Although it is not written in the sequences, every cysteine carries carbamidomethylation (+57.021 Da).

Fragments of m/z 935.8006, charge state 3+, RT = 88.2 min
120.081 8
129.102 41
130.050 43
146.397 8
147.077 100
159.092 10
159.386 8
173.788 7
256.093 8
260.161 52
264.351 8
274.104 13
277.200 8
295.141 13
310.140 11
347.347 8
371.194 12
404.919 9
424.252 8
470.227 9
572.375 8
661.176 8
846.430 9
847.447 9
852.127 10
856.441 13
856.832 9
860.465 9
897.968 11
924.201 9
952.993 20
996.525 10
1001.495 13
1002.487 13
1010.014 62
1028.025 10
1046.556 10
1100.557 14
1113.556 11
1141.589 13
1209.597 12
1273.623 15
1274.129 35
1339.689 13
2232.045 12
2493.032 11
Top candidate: DGTITTKELGTVM[Oxidation]RSLGQNPTEAELQ
Conf.: 90%
PTMs: oxidation on M13 | Bond coverage: 6 of 25 | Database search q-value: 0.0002 | Organism: Trichoplusia ni
Fragment matches: 130.050 [y1-NH3]; 147.077 [y1]; 256.093 [b3-H2O]; 260.161 [y2]; 274.104 [b3]; 371.194 [y3-H2O]; 470.227 [b5-H2O]; 846.430 [b8]; 952.993 [b18^2]; 1001.495 [b19-NH3^2]; 1010.014 [b19^2]; 1100.557 [b11-NH3]; 1273.623 [b24^2]; 1274.129 [b24^2 13C]

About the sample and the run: The sample comes from Trichoplusia ni. Conditions of this sample: strain: High Five cells; material: purified recombinant human UBR4/KCMF1/CALM1 complex with copurified insect proteins; extract: HisTrap affinity and size-exclusion purification. Protease used: Asp-N. Run on Orbitrap Exploris 480, fragmented with HCD.